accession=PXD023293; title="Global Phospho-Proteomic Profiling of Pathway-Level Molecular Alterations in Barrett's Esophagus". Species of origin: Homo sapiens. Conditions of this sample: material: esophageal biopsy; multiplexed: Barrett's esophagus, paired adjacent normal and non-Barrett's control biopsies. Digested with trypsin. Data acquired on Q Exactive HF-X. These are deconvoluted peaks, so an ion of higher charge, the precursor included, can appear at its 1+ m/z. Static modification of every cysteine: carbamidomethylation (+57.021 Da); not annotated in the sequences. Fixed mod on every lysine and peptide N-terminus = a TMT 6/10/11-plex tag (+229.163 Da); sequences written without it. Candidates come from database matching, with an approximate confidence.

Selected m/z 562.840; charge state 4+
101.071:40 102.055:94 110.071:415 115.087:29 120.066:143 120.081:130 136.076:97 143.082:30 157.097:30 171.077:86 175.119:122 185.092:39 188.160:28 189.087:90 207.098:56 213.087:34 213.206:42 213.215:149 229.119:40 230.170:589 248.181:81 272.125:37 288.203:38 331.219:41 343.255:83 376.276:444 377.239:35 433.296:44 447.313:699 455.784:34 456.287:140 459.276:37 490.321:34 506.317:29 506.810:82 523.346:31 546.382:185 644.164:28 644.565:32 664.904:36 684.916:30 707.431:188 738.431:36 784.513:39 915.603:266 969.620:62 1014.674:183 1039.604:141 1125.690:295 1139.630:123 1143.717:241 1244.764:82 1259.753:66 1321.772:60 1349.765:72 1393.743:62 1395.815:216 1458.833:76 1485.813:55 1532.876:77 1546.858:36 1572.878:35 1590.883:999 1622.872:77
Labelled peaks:
376.276 → y1 +K
447.313 → y2 +A
546.382 → y3 +V
331.219 → b1 +T
459.276 → b3 +AG
915.603 → b5 +VK
1014.674 → b6 +V
1143.717 → b7 +E
1244.764 → b8 +T
102.055 → immonium E
230.170 → whole tag
Candidate sequences: {"TAGVKVETTEDLVAK": "99%"}
Mods: only the fixed ones | Calculated monoisotopic mass: 2247.3294 Da | Organism: Homo sapiens | Measured neutral mass: 2247.331 Da